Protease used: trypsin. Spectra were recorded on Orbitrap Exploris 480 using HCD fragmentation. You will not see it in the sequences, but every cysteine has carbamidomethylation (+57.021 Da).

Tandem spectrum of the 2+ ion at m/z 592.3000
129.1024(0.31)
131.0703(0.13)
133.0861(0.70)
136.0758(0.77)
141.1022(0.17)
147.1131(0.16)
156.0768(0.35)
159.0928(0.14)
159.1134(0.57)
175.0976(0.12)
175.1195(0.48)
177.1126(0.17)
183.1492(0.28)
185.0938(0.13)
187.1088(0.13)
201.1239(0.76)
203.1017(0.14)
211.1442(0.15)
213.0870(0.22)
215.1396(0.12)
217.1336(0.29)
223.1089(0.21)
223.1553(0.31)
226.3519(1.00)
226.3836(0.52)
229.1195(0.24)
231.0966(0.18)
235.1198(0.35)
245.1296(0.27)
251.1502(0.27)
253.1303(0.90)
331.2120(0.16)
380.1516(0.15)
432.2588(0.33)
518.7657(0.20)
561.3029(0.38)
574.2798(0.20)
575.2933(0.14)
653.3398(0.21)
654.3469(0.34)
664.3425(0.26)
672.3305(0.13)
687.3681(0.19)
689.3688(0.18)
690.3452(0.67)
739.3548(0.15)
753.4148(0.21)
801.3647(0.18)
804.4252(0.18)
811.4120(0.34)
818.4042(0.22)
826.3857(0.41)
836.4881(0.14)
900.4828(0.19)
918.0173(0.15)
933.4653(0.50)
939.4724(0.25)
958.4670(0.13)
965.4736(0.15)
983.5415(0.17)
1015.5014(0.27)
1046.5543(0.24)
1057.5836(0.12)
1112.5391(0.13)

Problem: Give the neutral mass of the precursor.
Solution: 1182.585 Da, where the mass equals 2 times (m/z − 1.00728).

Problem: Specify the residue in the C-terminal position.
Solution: That is histidine (H).

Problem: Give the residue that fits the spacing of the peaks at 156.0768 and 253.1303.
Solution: Gap of 97.0535 observed, consistent with residue mass 97.0528 for proline (P).

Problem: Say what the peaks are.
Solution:
156.0768: y1
253.1303: y2
739.3548: y7
826.3857: y8
939.4724: y9
518.7657: y10^2
245.1296: b2
235.1198: y2-H2O
217.1336: a2

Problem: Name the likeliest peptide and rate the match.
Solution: FPLSGLNMAPH
Certainty: near certain, 99%
Next best: none

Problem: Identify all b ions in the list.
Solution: b2.